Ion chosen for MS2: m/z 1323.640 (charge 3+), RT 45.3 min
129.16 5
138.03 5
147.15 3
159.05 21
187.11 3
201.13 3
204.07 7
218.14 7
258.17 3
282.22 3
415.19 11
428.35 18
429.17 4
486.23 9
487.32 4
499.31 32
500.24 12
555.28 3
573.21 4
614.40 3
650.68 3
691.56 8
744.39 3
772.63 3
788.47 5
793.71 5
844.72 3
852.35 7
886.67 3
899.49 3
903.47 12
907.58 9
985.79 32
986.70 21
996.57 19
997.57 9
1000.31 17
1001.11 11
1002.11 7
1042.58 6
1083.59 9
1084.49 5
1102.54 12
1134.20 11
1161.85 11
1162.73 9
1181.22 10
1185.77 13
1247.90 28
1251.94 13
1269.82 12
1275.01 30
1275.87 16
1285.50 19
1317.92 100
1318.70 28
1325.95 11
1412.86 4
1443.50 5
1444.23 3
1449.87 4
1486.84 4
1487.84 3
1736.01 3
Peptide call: DLWASKSDNEETLGRPAQPPNAGESPHSPGVEDAPIAK via the M+1 peak
Est. probability: 65%
Next best: DLWASKSDNEETLGRPAQ(+0.98)PPNAGESPHSPGVEDAPIAK, 5%; DLWASKSDNEETLGRPAQPPN(+0.98)AGESPHSPGVEDAPIAK, 5%
Assignments (first sequence): {"985.79": "y20^2+", "499.31": "y5", "1275.01": "b37^3+", "159.05": "imm. W", "996.57": "y10", "428.35": "y4", "1000.31": "b18^2+", "500.24": "y5 M+1", "903.47": "b8", "1161.85": "y34^3+", "415.19": "b3", "1325.95": "b25^2+", "486.23": "b4", "997.57": "y10 M+1", "1083.59": "y11", "218.14": "y2", "1443.50": "b27^2+", "129.16": "y1-18", "788.47": "b7", "1084.49": "y11 M+1", "429.17": "y4 M+1", "573.21": "b5", "487.32": "b4 M+1", "1486.84": "b28^2+", "614.40": "y6", "899.49": "y9", "147.15": "y1", "555.28": "b5-18"}

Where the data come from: The material is from Mus musculus. Recorded for this sample: strain: TX1072 female embryonic stem cell line or derived clone; material: embryonic stem cell nuclear extract; extract: anti-FLAG immunoprecipitation, on-bead digest. Digestion was done with trypsin. Instrument = Orbitrap Fusion; fragmentation = HCD. Fragment m/z values are accurate only to about 0.5.